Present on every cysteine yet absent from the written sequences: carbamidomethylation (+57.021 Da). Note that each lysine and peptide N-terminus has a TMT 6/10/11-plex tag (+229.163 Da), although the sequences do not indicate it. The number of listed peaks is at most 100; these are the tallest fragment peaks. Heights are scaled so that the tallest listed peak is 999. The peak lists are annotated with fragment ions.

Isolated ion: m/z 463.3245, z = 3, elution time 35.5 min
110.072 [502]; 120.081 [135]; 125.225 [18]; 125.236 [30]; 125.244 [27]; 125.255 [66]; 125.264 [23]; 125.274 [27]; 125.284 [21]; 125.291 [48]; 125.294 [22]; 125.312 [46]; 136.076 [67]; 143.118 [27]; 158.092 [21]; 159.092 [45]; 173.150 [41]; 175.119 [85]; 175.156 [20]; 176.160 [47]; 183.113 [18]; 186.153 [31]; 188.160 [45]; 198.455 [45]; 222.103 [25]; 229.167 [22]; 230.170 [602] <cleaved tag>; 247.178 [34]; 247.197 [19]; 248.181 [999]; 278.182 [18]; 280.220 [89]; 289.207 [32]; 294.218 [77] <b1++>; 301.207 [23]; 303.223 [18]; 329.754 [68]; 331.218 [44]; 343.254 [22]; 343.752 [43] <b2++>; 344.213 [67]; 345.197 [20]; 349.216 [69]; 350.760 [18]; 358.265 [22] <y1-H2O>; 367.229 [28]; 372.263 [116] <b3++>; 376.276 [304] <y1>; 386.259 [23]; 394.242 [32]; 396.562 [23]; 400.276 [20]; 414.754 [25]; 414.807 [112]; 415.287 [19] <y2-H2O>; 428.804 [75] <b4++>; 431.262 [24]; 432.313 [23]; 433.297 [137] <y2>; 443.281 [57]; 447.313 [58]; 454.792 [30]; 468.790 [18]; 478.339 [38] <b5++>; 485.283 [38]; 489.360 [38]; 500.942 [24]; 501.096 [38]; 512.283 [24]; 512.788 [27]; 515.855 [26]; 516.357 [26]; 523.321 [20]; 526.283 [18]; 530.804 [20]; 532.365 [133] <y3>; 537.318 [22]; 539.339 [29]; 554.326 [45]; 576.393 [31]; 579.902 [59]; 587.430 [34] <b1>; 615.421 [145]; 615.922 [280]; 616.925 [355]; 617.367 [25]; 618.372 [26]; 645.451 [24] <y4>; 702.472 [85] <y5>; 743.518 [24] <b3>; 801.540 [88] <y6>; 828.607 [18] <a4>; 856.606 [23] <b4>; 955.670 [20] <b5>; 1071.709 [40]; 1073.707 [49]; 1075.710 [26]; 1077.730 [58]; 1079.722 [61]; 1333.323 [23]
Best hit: KVGIVGK (0.99)
Modified residues: only the fixed ones; Calculated mass: 1386.9531 Da; Error: -1.0 ppm; Intensity explained: 27%; Bond coverage: 6 of 6; From protein: Large ribosomal subunit protein eL43 (A0A8C5BKF9); Neutral mass: 1386.952 Da

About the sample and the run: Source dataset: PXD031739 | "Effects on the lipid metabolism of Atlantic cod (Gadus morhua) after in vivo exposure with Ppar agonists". The sample analysed here came from Gadus morhua. Recorded for this sample: material: liver. The protease here was trypsin. Fragmentation was carried out by HCD, with Q Exactive as the instrument.